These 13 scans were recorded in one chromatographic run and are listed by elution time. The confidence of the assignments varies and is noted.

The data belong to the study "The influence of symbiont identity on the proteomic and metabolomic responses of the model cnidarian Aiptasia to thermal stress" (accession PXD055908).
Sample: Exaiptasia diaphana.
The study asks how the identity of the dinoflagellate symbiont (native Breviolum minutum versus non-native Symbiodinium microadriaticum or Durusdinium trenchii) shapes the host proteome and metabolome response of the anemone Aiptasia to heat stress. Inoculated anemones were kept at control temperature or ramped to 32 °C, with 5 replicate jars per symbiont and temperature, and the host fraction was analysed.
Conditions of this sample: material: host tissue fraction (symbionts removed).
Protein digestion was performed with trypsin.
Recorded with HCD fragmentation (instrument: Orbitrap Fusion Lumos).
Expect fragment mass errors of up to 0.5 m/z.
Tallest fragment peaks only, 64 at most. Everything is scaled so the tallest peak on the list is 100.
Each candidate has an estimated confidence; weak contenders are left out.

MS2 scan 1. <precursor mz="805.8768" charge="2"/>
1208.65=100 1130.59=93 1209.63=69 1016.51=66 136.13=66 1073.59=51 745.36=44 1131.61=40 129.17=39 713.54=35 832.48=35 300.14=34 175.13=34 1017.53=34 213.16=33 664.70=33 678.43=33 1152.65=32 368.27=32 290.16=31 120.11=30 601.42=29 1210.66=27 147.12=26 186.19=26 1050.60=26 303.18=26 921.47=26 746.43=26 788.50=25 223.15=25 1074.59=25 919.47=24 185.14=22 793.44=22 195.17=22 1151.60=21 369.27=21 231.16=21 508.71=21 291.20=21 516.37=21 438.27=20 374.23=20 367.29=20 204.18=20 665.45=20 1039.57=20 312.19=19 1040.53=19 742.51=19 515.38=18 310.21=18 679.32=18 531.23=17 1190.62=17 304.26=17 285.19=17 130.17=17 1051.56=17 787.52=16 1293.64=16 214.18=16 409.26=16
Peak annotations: [(175.13, "y1"), (531.23, "y4"), (678.43, "y5"), (793.44, "y6"), (921.47, "y7"), (1050.60, "y8"), (1151.60, "y9"), (1208.65, "y10"), (303.18, "b3"), (285.19, "b3-H2O"), (374.23, "a4"), (1190.62, "b11-NH3 or y10-H2O"), (120.11, "immonium F"), (679.32, "y5 isotope"), (1051.56, "y8 isotope"), (1209.63, "y10 isotope")]
Peptide matches:
1. TSNVGTEQDFQVER isolated at M+1 [0.99]

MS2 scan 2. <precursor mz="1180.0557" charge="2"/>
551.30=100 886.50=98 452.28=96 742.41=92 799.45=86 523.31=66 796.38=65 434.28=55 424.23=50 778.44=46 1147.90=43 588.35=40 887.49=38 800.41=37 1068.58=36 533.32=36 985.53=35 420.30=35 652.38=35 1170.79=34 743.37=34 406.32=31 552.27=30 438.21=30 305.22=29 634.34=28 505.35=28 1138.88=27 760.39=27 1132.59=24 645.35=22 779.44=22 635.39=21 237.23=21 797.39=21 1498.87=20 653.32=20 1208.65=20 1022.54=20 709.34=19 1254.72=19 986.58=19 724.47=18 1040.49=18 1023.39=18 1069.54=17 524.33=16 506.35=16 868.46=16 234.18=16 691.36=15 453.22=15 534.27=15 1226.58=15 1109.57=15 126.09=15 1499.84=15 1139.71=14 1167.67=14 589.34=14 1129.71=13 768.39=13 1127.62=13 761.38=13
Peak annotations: [(234.18, "y2"), (305.22, "y3"), (420.30, "y4"), (588.35, "y6"), (645.35, "y7"), (742.41, "y8"), (799.45, "y9"), (886.50, "y10"), (985.53, "y11"), (1132.59, "y12"), (452.28, "b4"), (551.30, "b5"), (652.38, "b6"), (709.34, "b7"), (796.38, "b8"), (1040.49, "b10"), (1127.62, "b11"), (1226.58, "b12"), (868.46, "y10-H2O"), (434.28, "b4-H2O"), (533.32, "b5-H2O"), (634.34, "b6-H2O"), (691.36, "b7-H2O"), (778.44, "b8-H2O"), (1022.54, "b10-H2O"), (1109.57, "b11-H2O"), (1208.65, "b12-H2O"), (424.23, "a4"), (523.31, "a5"), (768.39, "a8"), (724.47, "y8-H2O or y15-H2O++"), (1170.79, "precursor-H2O++"), (453.22, "b4 isotope"), (552.27, "b5 isotope"), (589.34, "y6 isotope"), (743.37, "y8 isotope"), (797.39, "b8 isotope"), (800.41, "y9 isotope"), (887.49, "y10 isotope"), (986.58, "y11 isotope")]
Peptide matches:
1. EGQHVTGSPFSVM(+15.99)VSGPGPADASK isolated at M+1 [0.99]

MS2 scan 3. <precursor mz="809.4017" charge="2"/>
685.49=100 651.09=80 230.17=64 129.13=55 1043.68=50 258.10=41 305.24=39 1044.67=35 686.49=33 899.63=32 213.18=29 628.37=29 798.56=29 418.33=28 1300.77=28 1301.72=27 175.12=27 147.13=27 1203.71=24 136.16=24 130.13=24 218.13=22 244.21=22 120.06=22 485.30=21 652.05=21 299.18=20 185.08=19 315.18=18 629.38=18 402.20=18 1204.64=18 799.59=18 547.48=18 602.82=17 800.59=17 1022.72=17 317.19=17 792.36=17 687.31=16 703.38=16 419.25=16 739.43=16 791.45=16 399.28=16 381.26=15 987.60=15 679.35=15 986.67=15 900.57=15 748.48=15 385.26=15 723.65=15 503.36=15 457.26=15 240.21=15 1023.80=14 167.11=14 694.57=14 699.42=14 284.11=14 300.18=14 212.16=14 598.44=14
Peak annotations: [(147.13, "y1"), (218.13, "y2"), (305.24, "y3"), (418.33, "y4"), (628.37, "y6"), (685.49, "y7"), (798.56, "y8"), (899.63, "y9"), (986.67, "y10"), (1043.68, "y11"), (1203.71, "y12"), (1300.77, "y13"), (651.09, "y13++"), (694.57, "y14++"), (230.17, "b2"), (317.19, "b3"), (129.13, "y1-H2O"), (212.16, "b2-H2O"), (213.18, "b2-NH3"), (299.18, "b3-H2O"), (686.49, "y7 isotope"), (799.59, "y8 isotope"), (900.57, "y9 isotope"), (1044.67, "y11 isotope"), (1204.64, "y12 isotope"), (1301.72, "y13 isotope")]
Peptide matches:
1. NDSPC(+57.02)GSTIGPILSAK isolated at M+1 [0.99]

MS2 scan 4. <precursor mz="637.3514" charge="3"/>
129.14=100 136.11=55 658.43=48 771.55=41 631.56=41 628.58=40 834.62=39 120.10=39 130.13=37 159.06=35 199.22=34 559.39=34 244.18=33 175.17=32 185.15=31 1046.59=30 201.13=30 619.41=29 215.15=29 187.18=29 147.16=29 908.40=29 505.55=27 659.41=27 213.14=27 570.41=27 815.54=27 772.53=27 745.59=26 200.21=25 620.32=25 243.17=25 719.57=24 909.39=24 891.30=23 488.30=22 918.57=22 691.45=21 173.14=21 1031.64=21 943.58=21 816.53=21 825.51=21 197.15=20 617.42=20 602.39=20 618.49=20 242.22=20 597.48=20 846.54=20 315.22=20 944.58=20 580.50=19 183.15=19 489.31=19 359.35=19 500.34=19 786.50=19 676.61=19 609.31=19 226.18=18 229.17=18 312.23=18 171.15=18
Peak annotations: [(175.17, "y1"), (488.30, "y4"), (559.39, "y5"), (658.43, "y6"), (771.55, "y7"), (505.55, "y9++"), (619.41, "y11++"), (719.57, "y13++"), (834.62, "y15++"), (891.30, "y16++"), (242.22, "b2"), (617.42, "b11-H2O++"), (315.22, "a3"), (659.41, "y6 isotope"), (772.53, "y7 isotope")]
Peptide matches:
1. KLTEAEIDTHLVAIAER isolated at M+1 [0.99]

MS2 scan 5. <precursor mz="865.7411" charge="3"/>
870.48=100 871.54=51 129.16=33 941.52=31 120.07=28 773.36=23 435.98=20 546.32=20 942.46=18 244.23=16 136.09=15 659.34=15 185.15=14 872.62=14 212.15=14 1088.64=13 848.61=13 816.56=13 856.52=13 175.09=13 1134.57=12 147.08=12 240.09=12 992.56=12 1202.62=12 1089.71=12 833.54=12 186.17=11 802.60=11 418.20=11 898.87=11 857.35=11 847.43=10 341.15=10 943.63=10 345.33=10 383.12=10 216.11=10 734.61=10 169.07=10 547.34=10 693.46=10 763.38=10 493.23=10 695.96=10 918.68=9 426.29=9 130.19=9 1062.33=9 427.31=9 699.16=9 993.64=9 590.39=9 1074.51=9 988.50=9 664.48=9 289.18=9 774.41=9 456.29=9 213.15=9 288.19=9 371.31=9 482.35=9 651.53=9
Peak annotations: [(175.09, "y1"), (289.18, "y2"), (418.20, "y3"), (546.32, "y4"), (659.34, "y5"), (773.36, "y6"), (870.48, "y7"), (435.98, "y7++"), (941.52, "y8"), (1088.64, "y9"), (1202.62, "y11"), (992.56, "b9"), (1074.51, "b10-NH3"), (120.07, "immonium F"), (136.09, "immonium Y"), (547.34, "y4 isotope"), (774.41, "y6 isotope"), (871.54, "y7 isotope"), (942.46, "y8 isotope"), (993.64, "b9 isotope")]
Peptide matches:
1. EKYGIDATNVGDEGGFAPNIQENR isolated at M+1 [0.98]

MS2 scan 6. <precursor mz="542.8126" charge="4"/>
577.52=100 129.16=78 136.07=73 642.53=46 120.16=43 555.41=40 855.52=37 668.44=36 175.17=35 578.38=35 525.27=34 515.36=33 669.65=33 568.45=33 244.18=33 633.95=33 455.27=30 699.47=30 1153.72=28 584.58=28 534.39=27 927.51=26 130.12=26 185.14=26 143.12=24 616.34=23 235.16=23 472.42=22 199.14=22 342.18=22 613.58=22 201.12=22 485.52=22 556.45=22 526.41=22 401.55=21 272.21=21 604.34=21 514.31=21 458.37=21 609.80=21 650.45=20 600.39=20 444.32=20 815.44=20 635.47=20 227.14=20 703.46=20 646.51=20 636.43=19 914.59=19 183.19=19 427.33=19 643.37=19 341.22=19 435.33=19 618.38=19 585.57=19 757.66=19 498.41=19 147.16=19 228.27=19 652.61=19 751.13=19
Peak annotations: [(147.16, "y1"), (244.18, "y2"), (600.39, "y5"), (699.47, "y6"), (927.51, "y8"), (1153.72, "y10"), (577.52, "y10++"), (633.95, "y11++"), (751.13, "y13++"), (427.33, "b4"), (555.41, "b5"), (668.44, "b6"), (642.53, "b17+++"), (129.16, "y1-H2O"), (227.14, "y2-NH3"), (650.45, "b6-H2O"), (136.07, "immonium Y")]
Peptide matches:
1. (+57.02)-KIGAQIYALPEDLVEVKPK [0.60]

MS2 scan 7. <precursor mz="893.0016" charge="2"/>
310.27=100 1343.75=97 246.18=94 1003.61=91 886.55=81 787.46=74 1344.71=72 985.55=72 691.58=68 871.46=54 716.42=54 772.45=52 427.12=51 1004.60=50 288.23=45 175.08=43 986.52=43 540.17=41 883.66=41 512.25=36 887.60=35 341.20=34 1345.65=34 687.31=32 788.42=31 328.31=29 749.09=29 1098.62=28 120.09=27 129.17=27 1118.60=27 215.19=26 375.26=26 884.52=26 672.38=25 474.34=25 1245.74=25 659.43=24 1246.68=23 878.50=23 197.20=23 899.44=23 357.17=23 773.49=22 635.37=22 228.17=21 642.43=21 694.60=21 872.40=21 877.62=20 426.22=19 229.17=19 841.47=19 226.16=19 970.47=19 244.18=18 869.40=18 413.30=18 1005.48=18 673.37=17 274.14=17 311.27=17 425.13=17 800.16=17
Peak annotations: [(175.08, "y1"), (288.23, "y2"), (694.60, "y6"), (1003.61, "y9"), (1118.60, "y10"), (1343.75, "y12"), (672.38, "y12++"), (215.19, "b2"), (328.31, "b3"), (878.50, "b8"), (197.20, "b2-H2O"), (310.27, "b3-H2O"), (413.30, "a4"), (883.66, "precursor-H2O++"), (120.09, "immonium F"), (1004.60, "y9 isotope"), (1344.71, "y12 isotope")]
Peptide matches:
1. LTIIPQDPVLFSGDLR isolated at M+1 [0.99]

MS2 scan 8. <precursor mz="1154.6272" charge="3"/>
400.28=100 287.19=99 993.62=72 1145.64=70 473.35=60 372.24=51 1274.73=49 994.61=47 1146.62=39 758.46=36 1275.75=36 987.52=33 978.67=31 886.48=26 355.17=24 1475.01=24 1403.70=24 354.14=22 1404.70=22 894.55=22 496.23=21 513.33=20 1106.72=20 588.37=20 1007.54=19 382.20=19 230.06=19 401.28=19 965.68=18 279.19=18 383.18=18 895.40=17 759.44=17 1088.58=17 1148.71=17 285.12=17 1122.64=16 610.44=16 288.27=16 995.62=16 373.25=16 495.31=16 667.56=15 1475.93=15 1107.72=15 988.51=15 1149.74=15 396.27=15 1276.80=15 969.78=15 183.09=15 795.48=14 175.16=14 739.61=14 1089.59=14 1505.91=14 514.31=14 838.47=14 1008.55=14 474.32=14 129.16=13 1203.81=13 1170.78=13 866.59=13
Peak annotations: [(175.16, "y1"), (473.35, "y5"), (588.37, "y6"), (758.46, "y8"), (886.48, "y9"), (987.52, "y10"), (1088.58, "y11"), (1145.64, "y12"), (1274.73, "y13"), (1403.70, "y14"), (978.67, "y20++"), (1475.01, "y30++"), (230.06, "b2"), (287.19, "b3"), (400.28, "b4"), (513.33, "b5"), (610.44, "b6"), (1007.54, "b10"), (1122.64, "b11"), (1505.91, "b15"), (285.12, "y3-H2O"), (382.20, "b4-H2O"), (495.31, "b5-H2O"), (496.23, "b5-NH3"), (372.24, "a4"), (1148.71, "precursor-H2O+++"), (401.28, "b4 isotope"), (474.32, "y5 isotope"), (759.44, "y8 isotope"), (988.51, "y10 isotope"), (1008.55, "b10 isotope"), (1089.59, "y11 isotope"), (1146.62, "y12 isotope"), (1275.75, "y13 isotope"), (1404.70, "y14 isotope")]
Peptide matches:
1. DNGIIPGIKVDKGVVPLAGTLEEGTTQGLDGLAGR isolated at M+1 [0.99]

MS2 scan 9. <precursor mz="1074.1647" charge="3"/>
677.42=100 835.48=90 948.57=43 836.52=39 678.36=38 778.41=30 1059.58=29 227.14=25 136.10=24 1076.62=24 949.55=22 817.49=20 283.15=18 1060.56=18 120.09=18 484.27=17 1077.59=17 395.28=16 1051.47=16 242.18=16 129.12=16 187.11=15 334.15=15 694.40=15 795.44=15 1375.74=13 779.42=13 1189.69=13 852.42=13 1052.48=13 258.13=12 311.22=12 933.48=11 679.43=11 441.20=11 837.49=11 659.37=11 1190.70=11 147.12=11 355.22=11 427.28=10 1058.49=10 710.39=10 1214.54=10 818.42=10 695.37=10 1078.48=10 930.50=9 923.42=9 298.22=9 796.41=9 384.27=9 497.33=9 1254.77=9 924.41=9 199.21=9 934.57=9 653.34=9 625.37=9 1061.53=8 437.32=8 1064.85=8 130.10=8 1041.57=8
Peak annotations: [(147.12, "y1"), (395.28, "y3"), (677.42, "y6"), (778.41, "y7"), (835.48, "y8"), (948.57, "y9"), (1076.62, "y10"), (1189.69, "y11"), (1375.74, "y13"), (187.11, "b2"), (258.13, "b3"), (355.22, "b4"), (484.27, "b5"), (694.40, "b7"), (795.44, "b8"), (129.12, "y1-H2O"), (659.37, "y6-H2O"), (817.49, "y8-H2O"), (930.50, "y9-H2O"), (1059.58, "y10-NH3"), (1254.77, "y22-H2O++"), (120.09, "immonium F"), (136.10, "immonium Y"), (678.36, "y6 isotope"), (779.42, "y7 isotope"), (796.41, "b8 isotope"), (836.52, "y8 isotope"), (949.55, "y9 isotope"), (1060.56, "y10-NH3 isotope"), (1077.59, "y10 isotope"), (1190.70, "y11 isotope")]
Peptide matches:
1. GEAPEPLTDYM(+15.99)DAQYFGEIQIGTPGQTFK isolated at M+1 [0.98]

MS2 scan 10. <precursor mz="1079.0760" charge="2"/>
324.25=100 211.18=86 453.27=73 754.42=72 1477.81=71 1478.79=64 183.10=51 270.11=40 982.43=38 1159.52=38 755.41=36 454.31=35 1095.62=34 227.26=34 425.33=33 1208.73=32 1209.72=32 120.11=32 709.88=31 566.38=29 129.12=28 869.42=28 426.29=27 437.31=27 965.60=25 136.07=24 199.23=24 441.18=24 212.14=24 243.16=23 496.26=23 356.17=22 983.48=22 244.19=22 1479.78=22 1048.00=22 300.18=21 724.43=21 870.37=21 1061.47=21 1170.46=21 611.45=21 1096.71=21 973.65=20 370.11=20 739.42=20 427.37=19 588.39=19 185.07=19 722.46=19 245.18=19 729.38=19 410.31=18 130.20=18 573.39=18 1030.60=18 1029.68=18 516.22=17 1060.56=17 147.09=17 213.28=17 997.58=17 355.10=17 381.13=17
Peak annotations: [(147.09, "y1"), (754.42, "y7"), (869.42, "y8"), (982.43, "y9"), (1095.62, "y10"), (1208.73, "y11"), (1477.81, "y14"), (739.42, "y14++"), (965.60, "y18++"), (227.26, "b2"), (324.25, "b3"), (437.31, "b4"), (129.12, "y1-H2O"), (199.23, "a2"), (136.07, "immonium Y"), (755.41, "y7 isotope"), (983.48, "y9 isotope"), (1096.71, "y10 isotope"), (1478.79, "y14 isotope")]
Peptide matches:
1. LLPLLEPGDIIIDGGNSEYK isolated at M+1 [0.98]

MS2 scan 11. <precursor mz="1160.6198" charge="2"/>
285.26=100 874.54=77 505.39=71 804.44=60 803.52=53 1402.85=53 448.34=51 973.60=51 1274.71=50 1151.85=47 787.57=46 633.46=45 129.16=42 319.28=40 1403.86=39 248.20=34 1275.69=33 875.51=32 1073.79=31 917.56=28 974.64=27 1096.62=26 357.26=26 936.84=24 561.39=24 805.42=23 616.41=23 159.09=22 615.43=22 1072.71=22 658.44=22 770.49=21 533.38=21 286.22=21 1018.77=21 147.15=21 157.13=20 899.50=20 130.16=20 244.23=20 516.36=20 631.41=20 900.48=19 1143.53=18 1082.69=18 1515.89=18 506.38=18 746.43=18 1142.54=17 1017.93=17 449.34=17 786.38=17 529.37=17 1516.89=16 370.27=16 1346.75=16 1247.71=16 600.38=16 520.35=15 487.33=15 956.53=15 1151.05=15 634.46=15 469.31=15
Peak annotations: [(147.15, "y1"), (248.20, "y2"), (319.28, "y3"), (505.39, "y4"), (633.46, "y5"), (746.43, "y6"), (803.52, "y7"), (874.54, "y8"), (973.60, "y9"), (1072.71, "y10"), (1274.71, "y12"), (1402.85, "y13"), (1515.89, "y14"), (936.84, "y17++"), (157.13, "b2"), (285.26, "b3"), (448.34, "b4"), (561.39, "b5"), (804.44, "b7"), (917.56, "b8"), (1247.71, "b11"), (1346.75, "b12"), (1516.89, "b14"), (487.33, "y4-H2O"), (615.43, "y5-H2O"), (616.41, "y5-NH3"), (956.53, "y9-NH3"), (658.44, "b6-NH3"), (786.38, "b7-H2O"), (899.50, "b8-H2O"), (129.16, "a2"), (533.38, "a5"), (787.57, "b15++ or b7-NH3"), (1151.05, "precursor-H2O++"), (159.09, "immonium W"), (449.34, "b4 isotope"), (506.38, "y4 isotope"), (634.46, "y5 isotope"), (805.42, "b7 isotope"), (875.51, "y8 isotope"), (974.64, "y9 isotope"), (1275.69, "y12 isotope"), (1403.86, "y13 isotope")]
Peptide matches:
1. GVQYLNEIKDSVVAGLQWATK isolated at M+1 [0.99]

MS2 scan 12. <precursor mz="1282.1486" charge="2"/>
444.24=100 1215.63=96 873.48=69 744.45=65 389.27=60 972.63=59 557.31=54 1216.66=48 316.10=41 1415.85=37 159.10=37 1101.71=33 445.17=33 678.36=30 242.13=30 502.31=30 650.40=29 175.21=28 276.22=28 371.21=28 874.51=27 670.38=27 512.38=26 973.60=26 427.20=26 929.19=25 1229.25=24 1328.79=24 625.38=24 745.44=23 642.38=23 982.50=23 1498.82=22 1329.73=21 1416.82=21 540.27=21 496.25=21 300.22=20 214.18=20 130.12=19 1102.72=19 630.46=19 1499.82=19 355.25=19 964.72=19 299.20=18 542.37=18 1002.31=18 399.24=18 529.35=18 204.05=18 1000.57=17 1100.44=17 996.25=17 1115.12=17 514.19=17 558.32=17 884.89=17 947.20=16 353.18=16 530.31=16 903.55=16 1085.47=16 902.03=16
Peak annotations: [(175.21, "y1"), (276.22, "y2"), (389.27, "y3"), (502.31, "y4"), (630.46, "y5"), (744.45, "y6"), (873.48, "y7"), (972.63, "y8"), (1101.71, "y9"), (1215.63, "y10"), (1328.79, "y11"), (1415.85, "y12"), (947.20, "y17++"), (316.10, "b2"), (444.24, "b3"), (557.31, "b4"), (670.38, "b5"), (1000.57, "b9"), (371.21, "y3-H2O"), (427.20, "b3-NH3"), (540.27, "b4-NH3"), (982.50, "b9-H2O"), (529.35, "a4"), (642.38, "a5"), (445.17, "b3 isotope"), (558.32, "b4 isotope"), (745.44, "y6 isotope"), (874.51, "y7 isotope"), (973.60, "y8 isotope"), (1102.72, "y9 isotope"), (1216.66, "y10 isotope"), (1329.73, "y11 isotope"), (1416.82, "y12 isotope")]
Peptide matches:
1. WEQLLTGTAM(+15.99)SINEVENQILTR isolated at M+1 [0.99]

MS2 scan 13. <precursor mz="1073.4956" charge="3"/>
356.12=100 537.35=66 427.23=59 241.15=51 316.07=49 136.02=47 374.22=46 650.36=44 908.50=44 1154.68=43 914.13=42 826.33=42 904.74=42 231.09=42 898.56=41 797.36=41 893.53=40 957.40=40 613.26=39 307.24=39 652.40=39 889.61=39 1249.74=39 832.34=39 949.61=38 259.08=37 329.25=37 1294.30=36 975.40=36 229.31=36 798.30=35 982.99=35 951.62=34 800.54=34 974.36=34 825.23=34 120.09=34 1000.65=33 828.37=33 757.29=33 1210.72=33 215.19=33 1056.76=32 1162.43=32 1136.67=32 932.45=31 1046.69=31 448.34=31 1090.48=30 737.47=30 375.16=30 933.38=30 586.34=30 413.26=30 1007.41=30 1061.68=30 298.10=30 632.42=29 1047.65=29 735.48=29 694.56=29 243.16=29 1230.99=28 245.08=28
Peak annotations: [(307.24, "y2"), (537.35, "y4"), (650.36, "y5"), (797.36, "y6"), (898.56, "y7"), (259.08, "b2"), (374.22, "b3"), (1210.72, "b22++"), (632.42, "y5-H2O"), (241.15, "b2-H2O"), (231.09, "a2"), (120.09, "immonium F"), (136.02, "immonium Y")]
Peptide matches:
1. EEDVGTGAGLFEINKFGDEYFTFITEC(+57.02)K isolated at M+2 [0.85]